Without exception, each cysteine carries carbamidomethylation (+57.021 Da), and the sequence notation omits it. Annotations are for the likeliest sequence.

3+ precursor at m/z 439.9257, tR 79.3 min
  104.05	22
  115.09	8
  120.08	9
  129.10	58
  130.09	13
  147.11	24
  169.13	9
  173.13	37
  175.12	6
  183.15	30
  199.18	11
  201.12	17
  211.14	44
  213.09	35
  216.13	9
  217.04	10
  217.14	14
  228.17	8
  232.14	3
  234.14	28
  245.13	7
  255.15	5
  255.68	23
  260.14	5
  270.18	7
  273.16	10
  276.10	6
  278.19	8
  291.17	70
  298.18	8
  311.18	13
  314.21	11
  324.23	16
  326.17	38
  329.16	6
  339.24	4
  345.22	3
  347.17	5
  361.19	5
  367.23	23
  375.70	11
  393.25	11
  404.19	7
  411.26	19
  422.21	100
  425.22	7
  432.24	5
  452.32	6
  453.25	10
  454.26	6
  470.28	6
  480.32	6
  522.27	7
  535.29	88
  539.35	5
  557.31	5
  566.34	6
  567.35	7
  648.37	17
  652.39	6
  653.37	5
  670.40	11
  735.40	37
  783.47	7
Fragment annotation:
422.21,y4
535.29,y5
291.17,y3
129.10,y1-H2O
211.14,int PL
735.40,y7
173.13,int IS-CO
183.15,int PL-CO
234.14,y2
147.11,y1
104.05,Imm-M
411.26,int PLIS
201.12,int IS
648.37,y6
324.23,int PLI
217.14,int IM-CO
130.09,y1-NH3
670.40,b6
314.21,int LIS
453.25,b4-NH3
273.16,y3-H2O
216.13,y2-H2O
404.19,y4-H2O
245.13,int IM
783.47,b7
652.39,b6-H2O
470.28,b4
452.32,int KPLI
276.10,int MGS
566.34,b5-NH3
653.37,b6-NH3
260.14,b2
339.24,int KPL
Assignment: MKPLISIIMGSK
Match confidence: 99%
Chemical formula: C59H108N14O15S2
Calculated mass: 1316.7560 Da
Precursor mass error: -0.6 ppm
Matched intensity: 71%
Bonds covered: 9 of 11
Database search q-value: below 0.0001
Protein: N5-carboxyaminoimidazole ribonucleotide mutase (purE, A0AAX1K792)
Location: 5-16

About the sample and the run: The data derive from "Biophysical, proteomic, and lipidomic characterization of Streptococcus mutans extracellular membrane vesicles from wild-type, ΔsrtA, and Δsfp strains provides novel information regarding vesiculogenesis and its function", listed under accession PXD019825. Sample organism: Streptococcus mutans serotype C. Experimental condition: material: cytoplasmic membrane; medium: Terleckyj defined medium; genotype: sfp deletion. Proteins were cut into peptides with trypsin. Acquired on Q Exactive HF.